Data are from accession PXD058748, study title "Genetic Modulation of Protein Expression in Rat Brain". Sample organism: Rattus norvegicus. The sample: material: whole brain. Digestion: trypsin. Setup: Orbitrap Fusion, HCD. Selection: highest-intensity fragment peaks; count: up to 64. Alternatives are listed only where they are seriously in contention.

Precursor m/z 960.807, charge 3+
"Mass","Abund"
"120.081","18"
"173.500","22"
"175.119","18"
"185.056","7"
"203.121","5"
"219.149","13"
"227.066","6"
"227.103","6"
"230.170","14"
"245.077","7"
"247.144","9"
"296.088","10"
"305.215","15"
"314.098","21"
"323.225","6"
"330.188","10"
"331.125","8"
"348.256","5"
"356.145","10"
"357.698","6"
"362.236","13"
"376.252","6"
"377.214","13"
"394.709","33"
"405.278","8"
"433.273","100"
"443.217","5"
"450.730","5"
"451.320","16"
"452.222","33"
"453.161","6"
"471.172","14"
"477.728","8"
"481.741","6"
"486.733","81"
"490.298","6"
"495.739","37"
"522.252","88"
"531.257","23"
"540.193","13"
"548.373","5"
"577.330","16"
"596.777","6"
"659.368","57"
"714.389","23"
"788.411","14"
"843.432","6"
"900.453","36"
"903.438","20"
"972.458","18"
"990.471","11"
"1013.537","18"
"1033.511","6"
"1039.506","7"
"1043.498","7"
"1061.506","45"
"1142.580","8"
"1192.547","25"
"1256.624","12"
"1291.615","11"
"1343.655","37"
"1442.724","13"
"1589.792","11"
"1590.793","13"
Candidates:
* (+304.21)-GAPEEDSAMVFVSNEIGEHSITTR, 0.99
Molecular formula: C116[13C]7H195N31[15N]2O44S | Intensity explained: 59% | Bonds covered: 21 of 23 | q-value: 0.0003 | Protein match: Reelin (Reln, P58751) | Position in protein: 1990-2013 | Protein's organism: Rattus norvegicus
Labelled peaks:
  120.081 imm F
  175.119 y1
  219.149 int(VF-28)
  227.066 int(ED-18)
  227.103 int(PE)
  245.077 int(ED)
  247.144 int(VF)
  305.215 whole tag
  331.125 int(SNE)
  356.145 int(PEE)
  357.698 y6(2+)
  362.236 b1
  377.214 y3
  405.278 a2
  433.273 b2
  450.730 y8(2+)
  471.172 int(PEED)
  490.298 y4
  577.330 y5
  659.368 b4
  714.389 y6
  788.411 b5
  843.432 y7
  900.453 y8
  903.438 b6
  972.458 b7-18
  990.471 b7
  1013.537 y9
  1033.511 a8
  1043.498 b8-18
  1061.506 b8
  1142.580 y10
  1192.547 b9
  1256.624 y11
  1291.615 b10
  1343.655 y12
  1442.724 y13
  1589.792 y14
  1590.793 y14 13C